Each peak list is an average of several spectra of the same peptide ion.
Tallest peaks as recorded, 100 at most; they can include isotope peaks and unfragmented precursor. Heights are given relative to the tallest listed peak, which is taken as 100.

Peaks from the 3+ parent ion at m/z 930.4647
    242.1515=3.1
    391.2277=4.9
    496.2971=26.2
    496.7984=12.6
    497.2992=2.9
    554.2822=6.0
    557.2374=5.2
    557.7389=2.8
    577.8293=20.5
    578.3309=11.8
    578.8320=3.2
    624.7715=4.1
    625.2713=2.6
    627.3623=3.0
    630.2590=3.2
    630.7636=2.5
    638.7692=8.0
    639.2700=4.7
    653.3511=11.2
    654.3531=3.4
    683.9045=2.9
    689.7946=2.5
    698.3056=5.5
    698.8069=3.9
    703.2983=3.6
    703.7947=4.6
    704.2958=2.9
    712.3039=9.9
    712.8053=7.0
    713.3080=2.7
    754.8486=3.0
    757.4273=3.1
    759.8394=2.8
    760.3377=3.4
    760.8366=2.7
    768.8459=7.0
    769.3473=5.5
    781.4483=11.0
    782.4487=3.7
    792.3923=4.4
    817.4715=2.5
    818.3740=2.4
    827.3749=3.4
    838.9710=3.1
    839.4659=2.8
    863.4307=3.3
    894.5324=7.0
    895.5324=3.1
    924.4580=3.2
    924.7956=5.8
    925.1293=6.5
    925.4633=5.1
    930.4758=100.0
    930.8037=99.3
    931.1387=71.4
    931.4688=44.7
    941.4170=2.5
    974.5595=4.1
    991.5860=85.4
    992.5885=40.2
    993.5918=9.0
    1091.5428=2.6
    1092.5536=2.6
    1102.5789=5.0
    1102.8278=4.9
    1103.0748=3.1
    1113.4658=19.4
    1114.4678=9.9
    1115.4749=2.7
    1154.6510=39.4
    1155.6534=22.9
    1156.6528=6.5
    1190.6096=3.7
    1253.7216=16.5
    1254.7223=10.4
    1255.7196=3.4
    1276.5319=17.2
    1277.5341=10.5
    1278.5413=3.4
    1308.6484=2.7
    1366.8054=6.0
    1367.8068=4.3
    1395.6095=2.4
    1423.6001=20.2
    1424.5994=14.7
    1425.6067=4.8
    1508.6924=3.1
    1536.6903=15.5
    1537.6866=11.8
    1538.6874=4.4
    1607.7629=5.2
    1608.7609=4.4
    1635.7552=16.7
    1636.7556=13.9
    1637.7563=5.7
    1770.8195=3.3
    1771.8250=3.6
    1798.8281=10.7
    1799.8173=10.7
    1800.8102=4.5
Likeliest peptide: ARESYGYNGDYFLVYPIKVNQHR
Probability: 0.99
Also possible: none close
Modifications: none
Chemical formula: C128H185N35O36
Calculated monoisotopic mass: 2788.3721 Da
Share of listed intensity explained: 92%
From protein: Biosynthetic arginine decarboxylase (speA, P21170)
Protein positions: 110-132
Explained peaks: y6++ 391.2277, y8++ 496.2971, y8++ 13C 496.7984, y8++ 13C2 497.2992, y4 554.2822, b10++ 557.2374, b10++ 13C 557.7389, y9++ 577.8293, y9++ 13C 578.3309, y9++ 13C2 578.8320, y10++ 627.3623, b11-NH3++ 630.2590, b11-NH3++ 13C 630.7636, b11++ 638.7692, b11++ 13C 639.2700, y5 653.3511, y5 13C 654.3531, y11++ 683.9045, b12-H2O++ 703.2983, b12-NH3++ 703.7947, b12-NH3++ 13C 704.2958, b12++ 712.3039, b12++ 13C 712.8053, b12++ 13C2 713.3080, b13-H2O++ 759.8394, b13-NH3++ 760.3377, b13-NH3++ 13C 760.8366, b13++ 768.8459, b13++ 13C 769.3473, y6 781.4483, y6 13C 782.4487, b14++ 818.3740, b7 827.3749, y13++ 838.9710, y13++ 13C 839.4659, y7 894.5324, y7 13C 895.5324, precursor+++ 930.4758, precursor+++ 13C 930.8037, precursor+++ 13C2 931.1387, precursor+++ 13C3 931.4688, b8 941.4170, y8-NH3 974.5595, y8 991.5860, y8 13C 992.5885, y8 13C2 993.5918, b10 1113.4658, b10 13C 1114.4678, b10 13C2 1115.4749, y9 1154.6510, y9 13C 1155.6534, y9 13C2 1156.6528, y10 1253.7216, y10 13C 1254.7223, y10 13C2 1255.7196, b11 1276.5319, b11 13C 1277.5341, b11 13C2 1278.5413, y11 1366.8054, y11 13C 1367.8068, a12 1395.6095, b12 1423.6001, b12 13C 1424.5994, b12 13C2 1425.6067, a13 1508.6924, b13 1536.6903, b13 13C 1537.6866, b13 13C2 1538.6874, a14 1607.7629, a14 13C 1608.7609, b14 1635.7552, b14 13C 1636.7556, b14 13C2 1637.7563, a15 1770.8195, a15 13C 1771.8250, b15 1798.8281, b15 13C 1799.8173, b15 13C2 1800.8102

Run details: Sample from Escherichia coli. For these spectra the fragmentation method was HCD.